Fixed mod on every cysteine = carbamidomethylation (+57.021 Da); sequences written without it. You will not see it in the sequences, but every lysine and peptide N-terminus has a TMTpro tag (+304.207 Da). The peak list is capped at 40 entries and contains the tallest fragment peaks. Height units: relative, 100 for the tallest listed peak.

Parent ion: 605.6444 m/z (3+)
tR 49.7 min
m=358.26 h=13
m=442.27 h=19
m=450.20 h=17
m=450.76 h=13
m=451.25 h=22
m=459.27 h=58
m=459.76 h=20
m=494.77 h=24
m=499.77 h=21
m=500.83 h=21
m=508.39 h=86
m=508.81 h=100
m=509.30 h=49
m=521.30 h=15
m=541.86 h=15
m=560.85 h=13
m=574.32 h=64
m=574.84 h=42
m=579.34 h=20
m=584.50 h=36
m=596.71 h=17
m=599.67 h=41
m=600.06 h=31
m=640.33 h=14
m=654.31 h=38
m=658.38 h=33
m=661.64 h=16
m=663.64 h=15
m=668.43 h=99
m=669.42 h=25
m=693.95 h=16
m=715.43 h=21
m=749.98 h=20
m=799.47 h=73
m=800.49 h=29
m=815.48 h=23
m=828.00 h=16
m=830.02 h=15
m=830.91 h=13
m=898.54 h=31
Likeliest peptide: SEHGW[+15.9949]VMCGK
Confidence: 0.65
Alternative assignments: SEHGWVM[+15.9949]CGK 0.35
Same sequence; the site is what is uncertain.
Observed mass: 1813.911 Da
Fragment annotation under the best match:
m=358.26 h=13 [b4 2+]
m=442.27 h=19 [unknown]
m=450.20 h=17 [y5 2+ or b5-H2O 2+]
m=450.76 h=13 [unknown]
m=451.25 h=22 [y1]
m=459.27 h=58 [b5 2+]
m=459.76 h=20 [unknown]
m=494.77 h=24 [unknown]
m=499.77 h=21 [b6-H2O 2+]
m=500.83 h=21 [unknown]
m=508.39 h=86 [y2]
m=508.81 h=100 [b6 2+]
m=509.30 h=49 [unknown]
m=521.30 h=15 [b2]
m=541.86 h=15 [unknown]
m=560.85 h=13 [unknown]
m=574.32 h=64 [b7 2+]
m=574.84 h=42 [unknown]
m=579.34 h=20 [y7 2+]
m=584.50 h=36 [unknown]
m=596.71 h=17 [unknown]
m=599.67 h=41 [p-H2O 3+]
m=600.06 h=31 [unknown]
m=640.33 h=14 [b3-H2O]
m=654.31 h=38 [b8 2+]
m=658.38 h=33 [b3]
m=661.64 h=16 [unknown]
m=663.64 h=15 [unknown]
m=668.43 h=99 [y3]
m=669.42 h=25 [y3 isotope]
m=693.95 h=16 [unknown]
m=715.43 h=21 [b4]
m=749.98 h=20 [unknown]
m=799.47 h=73 [y4]
m=800.49 h=29 [y4 isotope]
m=815.48 h=23 [unknown]
m=828.00 h=16 [unknown]
m=830.02 h=15 [unknown]
m=830.91 h=13 [unknown]
m=898.54 h=31 [y5]

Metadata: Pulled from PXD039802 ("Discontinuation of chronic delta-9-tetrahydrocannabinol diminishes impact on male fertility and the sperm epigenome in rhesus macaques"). Origin (species): Macaca mulatta. Sample conditions: run type: fraction series; material: seminal fluid; mixed conditions: pre-THC, moderate THC, heavy THC and post-discontinuation samples plus pooled reference. Cleavage enzyme: trypsin. Recorded on Orbitrap Fusion. Fragments were measured at unit resolution, so match them within 0.5 m/z.